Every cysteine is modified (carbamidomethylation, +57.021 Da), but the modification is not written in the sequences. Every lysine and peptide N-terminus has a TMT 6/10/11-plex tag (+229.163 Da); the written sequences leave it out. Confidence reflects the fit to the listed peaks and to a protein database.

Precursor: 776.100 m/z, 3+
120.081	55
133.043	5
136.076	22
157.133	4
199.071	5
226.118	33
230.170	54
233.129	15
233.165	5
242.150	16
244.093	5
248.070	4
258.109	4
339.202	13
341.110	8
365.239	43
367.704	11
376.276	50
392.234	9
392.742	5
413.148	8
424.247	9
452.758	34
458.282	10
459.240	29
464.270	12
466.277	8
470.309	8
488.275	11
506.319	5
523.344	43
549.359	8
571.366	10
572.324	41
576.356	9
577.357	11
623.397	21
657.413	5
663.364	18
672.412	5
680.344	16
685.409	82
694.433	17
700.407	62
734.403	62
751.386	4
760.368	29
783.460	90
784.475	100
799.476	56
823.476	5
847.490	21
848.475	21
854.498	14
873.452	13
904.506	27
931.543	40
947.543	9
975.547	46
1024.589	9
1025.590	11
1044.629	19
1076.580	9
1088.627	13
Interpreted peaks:
120.081	imm. F
136.076	imm. Y
230.170	tag ion
244.093	DQ internal
376.276	y1
392.234	y4^2
459.240	b2
506.319	y2-NH3
523.344	y2
572.324	b3
657.413	a4
685.409	b4
783.460	y4
784.475	b5
854.498	y5
931.543	b6
1044.629	b7
Proposed sequence: NDLIVFLADQNAPYFK
How sure: very high, 99%
Modifications: only the fixed ones
Calculated mass: 2325.2775 Da
Explained intensity: 46%
Protein: T-cell immunomodulatory protein (ITFG1, Q8TB96)
Location: 71-86
Organism: Homo sapiens
Residues the ladder does not order: N1-D2, A8-N11, P13-Y14

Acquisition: Taxon: Homo sapiens. Recorded for this sample: material: lung tissue; clinical group: never-smoker lung adenocarcinoma without EGFR or ALK alteration; extract: tryptic peptides, high-pH reversed-phase fraction, global proteome; fraction: 10. Protease for the digest: trypsin. Fragmentation was carried out by HCD, with Q Exactive as the instrument.